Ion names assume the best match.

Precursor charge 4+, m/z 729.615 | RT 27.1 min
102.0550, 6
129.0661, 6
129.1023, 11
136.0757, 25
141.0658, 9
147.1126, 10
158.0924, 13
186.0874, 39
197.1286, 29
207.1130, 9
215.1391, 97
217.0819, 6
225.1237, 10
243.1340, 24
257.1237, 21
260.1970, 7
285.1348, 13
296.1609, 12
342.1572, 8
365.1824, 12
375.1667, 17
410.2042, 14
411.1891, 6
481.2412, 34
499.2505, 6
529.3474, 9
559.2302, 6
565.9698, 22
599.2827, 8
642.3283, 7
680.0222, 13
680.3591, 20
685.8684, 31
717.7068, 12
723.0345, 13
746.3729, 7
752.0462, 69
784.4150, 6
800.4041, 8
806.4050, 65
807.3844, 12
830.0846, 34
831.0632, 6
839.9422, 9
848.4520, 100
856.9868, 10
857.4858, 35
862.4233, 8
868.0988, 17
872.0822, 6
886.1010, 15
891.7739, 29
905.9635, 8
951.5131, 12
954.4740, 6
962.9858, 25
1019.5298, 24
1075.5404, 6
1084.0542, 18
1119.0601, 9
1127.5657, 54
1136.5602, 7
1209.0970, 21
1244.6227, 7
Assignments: y1 147.1126, y2 260.1970, y10(2+) 685.8684, y13(2+) 848.4520, y13(3+) 565.9698, y14(2+) 905.9635, y15(2+) 962.9858, y15(3+) 642.3283, y16(2+) 1019.5298, y16(3+) 680.0222, y17(2+) 1084.0542, y17(3+) 723.0345, y18(2+) 1127.5657, y18(3+) 752.0462, y19(2+) 1209.0970, y19(3+) 806.4050, y20(2+) 1244.6227, y20(3+) 830.0846, y21(3+) 868.0988, y22(3+) 891.7739, b2 243.1340, b5 499.2505, y1-18 129.1023, y13-17(2+) 839.9422, y15-17(2+) 954.4740, y17-17(2+) 1075.5404, y18-17(2+) 1119.0601, b2-18 225.1237, b3-18 296.1609, b4-18 410.2042, b4-17 411.1891, b5-18 481.2412, a1 102.0550, a2 215.1391, internal AN-28 158.0924, internal AN 186.0874, internal SE 217.0819, internal ANA 257.1237, imm. Y 136.0757, y16(3+)+i 680.3591
Suggested sequence: EIANAYSELNDPIDQRERFEHQLK
Match confidence: confident
PTMs: none
Matched intensity: 78%
Bonds covered: 13 of 23
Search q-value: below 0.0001
Source protein: Lysine--tRNA ligase (lysS, F0RBA9)
Location: 414-437
Precursor neutral mass: 2914.431 Da

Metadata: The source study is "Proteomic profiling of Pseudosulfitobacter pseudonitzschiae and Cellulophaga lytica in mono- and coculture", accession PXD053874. Species in the dataset: Cellulophaga lytica and Pseudosulfitobacter pseudonitzschiae. Sample conditions: material: cells from agar colonies; medium: RMAR agar (1.2% agar). Enzyme used for proteolysis: trypsin. Instrument: Orbitrap Exploris 480; fragmentation: HCD.